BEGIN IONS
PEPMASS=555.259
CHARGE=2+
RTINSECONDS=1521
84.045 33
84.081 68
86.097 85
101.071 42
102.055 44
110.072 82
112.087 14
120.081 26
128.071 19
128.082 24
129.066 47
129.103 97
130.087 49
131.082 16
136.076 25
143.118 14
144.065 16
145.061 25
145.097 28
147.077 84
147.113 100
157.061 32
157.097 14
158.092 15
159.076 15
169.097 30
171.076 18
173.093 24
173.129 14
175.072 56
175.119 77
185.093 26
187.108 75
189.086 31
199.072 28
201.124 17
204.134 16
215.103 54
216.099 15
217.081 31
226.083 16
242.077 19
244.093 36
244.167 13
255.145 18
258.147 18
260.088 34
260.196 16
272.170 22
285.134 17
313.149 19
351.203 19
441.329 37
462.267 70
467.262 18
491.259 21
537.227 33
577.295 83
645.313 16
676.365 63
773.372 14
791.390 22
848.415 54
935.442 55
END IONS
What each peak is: 175.119: y1; 462.267: y4; 577.295: y5; 676.365: y6; 791.390: y7; 848.415: y8; 935.442: y9; 175.072: b2; 158.092: y1-NH3; 157.061: b2-H2O; 244.093: b3-H2O; 147.077: a2; 242.077: int SGD-H2O; 260.088: int SGD; 86.097: immonium L/I; 112.087: immonium R-NH3
Peptide call: SSSGDVDSSIR
Reliability: very strong
Modified residues: none
Formula: C42H72N14O21
Calculated monoisotopic mass: 1108.4996 Da
Cleavages seen: 7 of 10
Stretches of unproven order: S8-I10

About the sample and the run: Organisms in this study: Caenorhabditis elegans and Homo sapiens. Peptides were generated by digestion with trypsin. Fragmentation by HCD; spectra measured on Q Exactive HF.